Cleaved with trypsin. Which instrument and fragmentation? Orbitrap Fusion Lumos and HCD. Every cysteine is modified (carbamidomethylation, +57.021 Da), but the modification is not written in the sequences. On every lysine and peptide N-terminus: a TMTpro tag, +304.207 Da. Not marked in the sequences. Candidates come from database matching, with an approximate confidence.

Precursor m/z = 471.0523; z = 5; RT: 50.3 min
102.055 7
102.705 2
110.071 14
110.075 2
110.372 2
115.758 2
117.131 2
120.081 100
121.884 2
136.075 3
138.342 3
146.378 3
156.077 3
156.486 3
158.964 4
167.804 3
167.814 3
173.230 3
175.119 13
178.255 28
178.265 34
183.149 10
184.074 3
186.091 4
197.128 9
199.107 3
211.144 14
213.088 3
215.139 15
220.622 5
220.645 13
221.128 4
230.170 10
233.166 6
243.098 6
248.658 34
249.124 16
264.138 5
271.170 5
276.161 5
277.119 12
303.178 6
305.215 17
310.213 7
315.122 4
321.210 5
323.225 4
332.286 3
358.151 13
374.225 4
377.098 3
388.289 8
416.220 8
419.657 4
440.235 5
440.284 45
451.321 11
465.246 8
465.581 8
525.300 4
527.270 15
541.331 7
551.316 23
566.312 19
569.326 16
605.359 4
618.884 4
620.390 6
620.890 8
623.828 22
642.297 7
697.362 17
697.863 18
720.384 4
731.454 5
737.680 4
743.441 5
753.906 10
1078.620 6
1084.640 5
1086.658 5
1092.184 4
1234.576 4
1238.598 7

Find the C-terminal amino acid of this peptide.
Arginine, written R.

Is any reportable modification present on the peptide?
No.

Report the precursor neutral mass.
Mass (neutral) 2350.225 Da, computed as (m/z − 1.00728) × 5.

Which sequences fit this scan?
YTFEIFDGKDSHQR
P(correct): 99%

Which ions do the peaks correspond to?
175.119: y1 | 303.178: y2 | 440.235: y3 | 220.622: y3^2 | 527.270: y4 | 264.138: y4^2 | 642.297: y5 | 566.312: y7^2 | 623.828: y8^2 | 416.220: y8^3 | 697.362: y9^2 | 465.246: y9^3 | 753.906: y10^2 | 569.326: b2 | 551.316: b2-H2O | 440.284: a1 | 541.331: a2 | 221.128: internal TF-CO | 249.124: internal TF | 277.119: internal FE | 605.359: internal DGK | 720.384: internal DGKD | 102.055: immonium E | 110.071: immonium H | 120.081: immonium F | 136.075: immonium Y | 305.215: whole tag | 465.581: y9^3 isotope | 697.863: y9^2 isotope

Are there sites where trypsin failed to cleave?
Yes; the enzyme missed 1, after K9.

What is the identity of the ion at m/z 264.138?
Peak at m/z 264.138, assigned y4^2: the last 4 residues (SHQR), charge 2+.

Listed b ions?
b2.

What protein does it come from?
Myomesin 2 (Myom2, Q14BI5), residues 1301 to 1314.